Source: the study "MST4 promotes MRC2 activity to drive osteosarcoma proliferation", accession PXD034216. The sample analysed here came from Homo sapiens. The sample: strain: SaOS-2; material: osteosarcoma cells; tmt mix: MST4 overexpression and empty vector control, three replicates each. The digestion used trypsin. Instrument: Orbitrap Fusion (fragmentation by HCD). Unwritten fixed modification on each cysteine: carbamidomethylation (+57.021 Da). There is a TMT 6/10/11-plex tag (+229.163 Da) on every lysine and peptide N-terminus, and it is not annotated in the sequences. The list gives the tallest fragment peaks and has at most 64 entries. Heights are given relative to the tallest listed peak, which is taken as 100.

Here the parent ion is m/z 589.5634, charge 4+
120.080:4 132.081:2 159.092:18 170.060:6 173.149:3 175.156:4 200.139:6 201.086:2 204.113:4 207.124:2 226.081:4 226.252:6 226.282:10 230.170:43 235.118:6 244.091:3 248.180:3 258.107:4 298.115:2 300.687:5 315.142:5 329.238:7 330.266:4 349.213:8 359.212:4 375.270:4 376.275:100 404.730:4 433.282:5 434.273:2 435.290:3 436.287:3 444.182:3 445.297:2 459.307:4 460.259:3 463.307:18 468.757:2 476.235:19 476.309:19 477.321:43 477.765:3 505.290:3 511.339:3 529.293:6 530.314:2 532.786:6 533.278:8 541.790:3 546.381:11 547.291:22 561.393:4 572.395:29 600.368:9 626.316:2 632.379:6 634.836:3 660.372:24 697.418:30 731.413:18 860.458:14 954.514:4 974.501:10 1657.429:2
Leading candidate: ETSLAENIWQEQPHSK
Conf.: near certain, 99%
Chemical formula: C98[13C]8H165N25[15N]2O33
Explained intensity: 64%
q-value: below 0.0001
Protein match: Mitotic checkpoint serine/threonine-protein kinase BUB1 beta (BUB1B, O60566)
Protein positions: 507-522
Taxon: Homo sapiens
Measured neutral mass: 2354.224 Da
Order not fixed by the main ion series: E11-Q12
Assignments:
120.080 4 unassigned
132.081 2 unassigned
159.092 18 Imm-W
170.060 6 unassigned
173.149 3 unassigned
175.156 4 unassigned
200.139 6 unassigned
201.086 2 int(AE)
204.113 4 unassigned
207.124 2 int(PH-CO)
226.081 4 int(EN-H2O)
226.252 6 unassigned
226.282 10 unassigned
230.170 43 cleaved tag
235.118 6 int(PH)
244.091 3 int(EN)
248.180 3 unassigned
258.107 4 int(QE)
298.115 2 unassigned
300.687 5 y3++
315.142 5 int(WQ)
329.238 7 unassigned
330.266 4 unassigned
349.213 8 y4++
359.212 4 b1
375.270 4 unassigned
376.275 100 y1
404.730 4 y5-NH3++
433.282 5 unassigned
434.273 2 unassigned
435.290 3 unassigned
436.287 3 unassigned
444.182 3 unassigned
445.297 2 y2-H2O
459.307 4 unassigned
460.259 3 b2
463.307 18 y2
468.757 2 y6-H2O++
476.235 19 unassigned
476.309 19 unassigned
477.321 43 unassigned
477.765 3 y6++
505.290 3 unassigned
511.339 3 unassigned
529.293 6 unassigned
530.314 2 unassigned
532.786 6 y7-H2O++
533.278 8 y7-NH3++
541.790 3 y7++
546.381 11 unassigned
547.291 22 b3
561.393 4 unassigned
572.395 29 unassigned
600.368 9 y3
626.316 2 y8-NH3++
632.379 6 a4
634.836 3 y8++
660.372 24 b4
697.418 30 y4
731.413 18 b5
860.458 14 b6
954.514 4 y6
974.501 10 b7
1657.429 2 unassigned